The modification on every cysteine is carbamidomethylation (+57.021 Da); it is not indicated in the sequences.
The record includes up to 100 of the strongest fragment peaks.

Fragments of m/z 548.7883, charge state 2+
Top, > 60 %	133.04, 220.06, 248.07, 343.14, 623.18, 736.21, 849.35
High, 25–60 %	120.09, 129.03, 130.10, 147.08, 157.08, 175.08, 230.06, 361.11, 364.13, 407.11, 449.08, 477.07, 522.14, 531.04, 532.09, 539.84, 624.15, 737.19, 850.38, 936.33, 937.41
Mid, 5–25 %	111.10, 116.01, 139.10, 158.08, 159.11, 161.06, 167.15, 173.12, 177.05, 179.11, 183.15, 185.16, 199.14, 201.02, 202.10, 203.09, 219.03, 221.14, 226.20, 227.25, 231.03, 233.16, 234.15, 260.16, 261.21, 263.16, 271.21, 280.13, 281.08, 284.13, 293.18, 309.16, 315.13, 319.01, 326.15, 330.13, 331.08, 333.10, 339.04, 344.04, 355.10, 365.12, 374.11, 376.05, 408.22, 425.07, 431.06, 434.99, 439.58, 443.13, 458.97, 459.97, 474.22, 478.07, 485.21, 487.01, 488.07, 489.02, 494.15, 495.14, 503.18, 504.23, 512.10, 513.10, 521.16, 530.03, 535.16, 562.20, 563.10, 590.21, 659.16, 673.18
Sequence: CSLLTDFIK (99%)
Modifications: only the fixed ones
Formula: C49H81N11O15S
Monoisotopic mass: 1095.5634 Da
Error: -1.3 ppm
Share of listed intensity explained: 41%
Cleavages seen: 8 of 8
From protein: High molecular weight rhoptry protein 2 (RhopH2, A0A509AKZ5)
Location: 768-776
Protein's organism: Plasmodium berghei
Precursor neutral mass: 1095.562 Da
Marked peaks:
147.08	y1 +K
260.16	y2 +I
407.11	y3 +F
522.14	y4 +D
623.18	y5 +T
736.21	y6 +L
849.35	y7 +L
936.33	y8 +S
248.07	b2 +CS
361.11	b3 +L
474.22	b4 +L
129.03	y1-H2O
133.04	a1
220.06	a2
333.10	a3
539.84	p-H2O^2+
120.09	immonium F
624.15	y5 isotope
737.19	y6 isotope
850.38	y7 isotope
937.41	y8 isotope

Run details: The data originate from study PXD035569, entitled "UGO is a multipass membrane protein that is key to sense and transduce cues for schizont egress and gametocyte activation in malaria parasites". The sample derives from Plasmodium berghei anka. Conditions of this sample: strain: ANKA; material: purified gametocytes; extract: co-immunoprecipitation, on-bead trypsin digest. What were the spectra measured on? Orbitrap Fusion Lumos. Expect fragment mass errors of up to 0.5 m/z.